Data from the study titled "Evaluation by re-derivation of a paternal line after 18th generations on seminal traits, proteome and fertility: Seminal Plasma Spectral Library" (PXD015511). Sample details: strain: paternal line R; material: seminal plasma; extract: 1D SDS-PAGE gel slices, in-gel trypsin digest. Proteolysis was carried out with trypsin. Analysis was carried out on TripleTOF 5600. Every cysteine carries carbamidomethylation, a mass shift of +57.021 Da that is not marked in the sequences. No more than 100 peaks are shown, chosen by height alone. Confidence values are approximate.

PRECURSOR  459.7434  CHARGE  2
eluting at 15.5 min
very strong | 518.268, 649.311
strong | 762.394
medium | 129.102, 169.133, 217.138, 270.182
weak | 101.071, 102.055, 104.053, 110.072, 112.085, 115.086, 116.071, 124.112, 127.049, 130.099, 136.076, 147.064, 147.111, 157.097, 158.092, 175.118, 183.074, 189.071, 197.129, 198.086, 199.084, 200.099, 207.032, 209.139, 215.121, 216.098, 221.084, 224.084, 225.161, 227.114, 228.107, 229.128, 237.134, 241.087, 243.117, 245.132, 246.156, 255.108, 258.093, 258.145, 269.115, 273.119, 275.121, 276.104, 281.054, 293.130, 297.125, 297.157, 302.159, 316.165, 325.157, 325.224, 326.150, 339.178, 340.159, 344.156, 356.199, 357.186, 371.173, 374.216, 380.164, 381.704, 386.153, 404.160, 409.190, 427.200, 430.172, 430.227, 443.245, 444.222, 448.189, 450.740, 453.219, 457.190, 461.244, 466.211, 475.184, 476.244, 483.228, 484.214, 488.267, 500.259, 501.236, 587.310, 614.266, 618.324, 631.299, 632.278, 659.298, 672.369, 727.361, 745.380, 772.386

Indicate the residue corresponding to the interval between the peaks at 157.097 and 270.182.
The gap amounts to 113.085; the matching residue is leucine or isoleucine (L/I) at residue mass 113.084.

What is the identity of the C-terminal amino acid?
Arginine, i.e. R.

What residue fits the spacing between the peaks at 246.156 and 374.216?
With a residue mass of 128.059, glutamine (Q) matches the gap of 128.060.

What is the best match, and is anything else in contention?
GVLMGSQAR
Probability: 0.99

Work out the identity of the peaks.
  101.07 immonium Q
  104.05 immonium M
  129.10 a2
  157.10 b2
  158.09 y1-NH3
  175.12 y1
  189.07 int MG
  198.09 int SQ-H2O
  216.10 int SQ
  217.14 int LM-CO
  229.13 y2-NH3
  245.13 int LM
  246.16 y2
  255.11 int GSQ-H2O
  258.09 int MGS-H2O
  270.18 b3
  273.12 int GSQ
  276.10 int MGS
  325.16 y6++
  344.16 int GSQA
  357.19 y3-NH3
  374.22 y3
  381.70 y7++
  404.16 int MGSQ
  444.22 y4-NH3
  450.74 prec-H2O++
  500.26 y5-H2O
  501.24 y5-NH3
  518.27 y5
  631.30 y6-H2O
  632.28 y6-NH3
  649.31 y6
  762.39 y7

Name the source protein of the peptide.
Peptidase M60 domain-containing protein (A0A5F9CFD8), residues 356 to 364; it is shared, with other genes numbering 2.

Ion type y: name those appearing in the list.
y1, y2, y3, y5, y6 and y7.

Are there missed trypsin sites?
None.

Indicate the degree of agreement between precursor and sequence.
The calculated m/z is 459.7449, so the error is -3.3 ppm.